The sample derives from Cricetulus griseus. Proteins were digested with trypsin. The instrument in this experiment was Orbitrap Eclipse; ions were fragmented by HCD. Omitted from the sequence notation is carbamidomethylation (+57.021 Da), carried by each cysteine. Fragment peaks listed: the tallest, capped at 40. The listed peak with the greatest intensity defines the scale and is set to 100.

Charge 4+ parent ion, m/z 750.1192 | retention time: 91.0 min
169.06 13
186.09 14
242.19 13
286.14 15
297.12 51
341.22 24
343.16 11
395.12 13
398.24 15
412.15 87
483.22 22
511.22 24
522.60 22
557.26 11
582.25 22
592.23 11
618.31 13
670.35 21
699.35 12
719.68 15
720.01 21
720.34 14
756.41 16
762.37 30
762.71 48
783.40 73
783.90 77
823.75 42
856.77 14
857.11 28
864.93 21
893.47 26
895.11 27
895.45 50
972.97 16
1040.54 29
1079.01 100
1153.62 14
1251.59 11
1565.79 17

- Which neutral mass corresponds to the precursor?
  (m/z − 1.00728) × 4 = 2996.448 Da.

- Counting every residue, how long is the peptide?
  Number of residues: 26.

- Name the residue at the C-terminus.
  Lysine, i.e. K.

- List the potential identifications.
    EGQDVALKPDSEYPEWLFHMNLGPPK (prob. 99%)

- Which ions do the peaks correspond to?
  y3: 341.22
y4: 398.24
y7: 756.41
y8: 893.47
y9: 1040.54
y10: 1153.62
y11 2+: 670.35
y13: 1565.79
y13 2+: 783.40
y13 3+: 522.60
y14 2+: 864.93
y16 2+: 972.97
y18 2+: 1079.01
y18 3+: 719.68
y19 3+: 762.37
y21 3+: 823.75
y22 3+: 856.77
y23 3+: 895.11
b2-H2O: 169.06
b3-H2O: 297.12
b4-H2O: 412.15
b5-H2O: 511.22
b6-H2O: 582.25
b12-H2O: 1251.59
GQ internal: 186.09
LK internal: 242.19
DVA internal: 286.14
QDV internal: 343.16
PDSEY internal: 592.23
y18 3+ M+1: 720.01
y19 3+ M+1: 762.71
y13 2+ M+1: 783.90
y22 3+ M+1: 857.11
y23 3+ M+1: 895.45

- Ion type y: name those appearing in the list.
  y3, y4, y7, y8, y9, y10, y11, y13, y14, y16, y18, y19, y21, y22 and y23.